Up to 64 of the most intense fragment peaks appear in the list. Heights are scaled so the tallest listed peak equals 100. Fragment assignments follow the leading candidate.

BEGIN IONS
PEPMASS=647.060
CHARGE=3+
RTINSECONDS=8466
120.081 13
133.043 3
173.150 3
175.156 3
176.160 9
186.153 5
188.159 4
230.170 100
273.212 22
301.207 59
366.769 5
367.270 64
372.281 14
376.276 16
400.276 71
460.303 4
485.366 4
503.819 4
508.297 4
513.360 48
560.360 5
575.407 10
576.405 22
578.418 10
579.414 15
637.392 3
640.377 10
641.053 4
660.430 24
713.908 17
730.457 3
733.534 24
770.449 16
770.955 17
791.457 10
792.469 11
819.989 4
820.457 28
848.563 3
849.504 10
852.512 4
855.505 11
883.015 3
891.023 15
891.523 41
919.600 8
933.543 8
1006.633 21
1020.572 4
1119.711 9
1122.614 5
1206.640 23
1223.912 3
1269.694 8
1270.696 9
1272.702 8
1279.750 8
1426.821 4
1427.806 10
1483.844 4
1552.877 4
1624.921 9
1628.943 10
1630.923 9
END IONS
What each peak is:
  376.28 y1+ +K(tmt)
  733.53 y2+ +K(tmt)
  367.27 y2++
  848.56 y3+ +D
  919.60 y4+ +A
  460.30 y4++
  1006.63 y5+ +S
  503.82 y5++
  1119.71 y6+ +L
  560.36 y6++
  1279.75 y7+ +C(cam)
  640.38 y7++
  1426.82 y8+ +F
  713.91 y8++
  770.45 y9++ +I
  819.99 y10++ +V
  301.21 b1+ +(tmt)-A
  400.28 b2+ +V
  513.36 b3+ +I
  660.43 b4+ +F
  820.46 b5+ +C(cam)
  933.54 b6+ +L
  1020.57 b7+ +S
  1206.64 b9+ +AD
  273.21 a1+
  372.28 a2+
  485.37 a3+
  792.47 a5+
  641.05 parent-H2O+++
  120.08 immonium F
  133.04 immonium C(cam)
  230.17 whole tag
  770.96 y9++ isotope
Top hit: (tmt)-AVIFC(cam)LSADK(tmt)K(tmt), confident, 99%
PTMs: a TMT 6/10/11-plex tag on the N-terminus, carbamidomethylation on C5, a TMT 6/10/11-plex tag on K10 and a TMT 6/10/11-plex tag on K11 | Calculated monoisotopic mass: 1938.1581 Da | Matched intensity: 71% | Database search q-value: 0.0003 | Protein match: Destrin (DSTN, P60981) | Position in protein: 35-45

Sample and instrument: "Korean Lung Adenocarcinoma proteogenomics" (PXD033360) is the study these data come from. This one is from Homo sapiens. Sample details: material: lung tissue; clinical group: never-smoker lung adenocarcinoma without EGFR or ALK alteration; extract: tryptic peptides, high-pH reversed-phase fraction, global proteome; fraction: 6. The protease used was trypsin. Which instrument and fragmentation? Q Exactive and HCD.